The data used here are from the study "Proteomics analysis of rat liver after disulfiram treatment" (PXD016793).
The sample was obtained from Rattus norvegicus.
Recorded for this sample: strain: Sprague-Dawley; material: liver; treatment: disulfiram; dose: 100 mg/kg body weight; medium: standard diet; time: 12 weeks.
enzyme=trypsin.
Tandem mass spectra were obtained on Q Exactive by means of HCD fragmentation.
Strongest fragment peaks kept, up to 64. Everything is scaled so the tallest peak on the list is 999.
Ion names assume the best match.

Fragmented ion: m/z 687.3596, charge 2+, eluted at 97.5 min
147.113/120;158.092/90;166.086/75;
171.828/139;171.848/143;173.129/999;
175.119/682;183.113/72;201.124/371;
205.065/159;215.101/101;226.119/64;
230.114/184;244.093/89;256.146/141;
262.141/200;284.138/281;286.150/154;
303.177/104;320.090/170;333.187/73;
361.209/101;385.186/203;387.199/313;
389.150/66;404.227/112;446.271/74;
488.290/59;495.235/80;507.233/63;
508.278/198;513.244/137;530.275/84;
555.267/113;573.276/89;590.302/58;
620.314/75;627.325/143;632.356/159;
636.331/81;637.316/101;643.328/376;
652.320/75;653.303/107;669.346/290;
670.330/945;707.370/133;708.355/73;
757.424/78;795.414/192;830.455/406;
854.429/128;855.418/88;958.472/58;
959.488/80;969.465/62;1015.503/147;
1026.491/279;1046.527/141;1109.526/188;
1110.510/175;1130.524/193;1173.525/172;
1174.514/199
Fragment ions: 175.12 (y1+), 507.23 (y4+), 620.31 (y5+), 830.46 (y7+), 959.49 (y8+), 1046.53 (y9+), 215.10 (b2+), 158.09 (y1-NH3+)
Peptide: VDLSQ[+0.9840]PLIATC[+57.0215]R
Chance of being right: 90%
Mods: deamidation on Q5 and carbamidomethylation on C11
Elemental formula: C58H100N16O20S
Monoisotopic mass: 1372.7021 Da
Matched intensity: 14%
Cleavages seen: 7 of 11
Protein's organism: Rattus norvegicus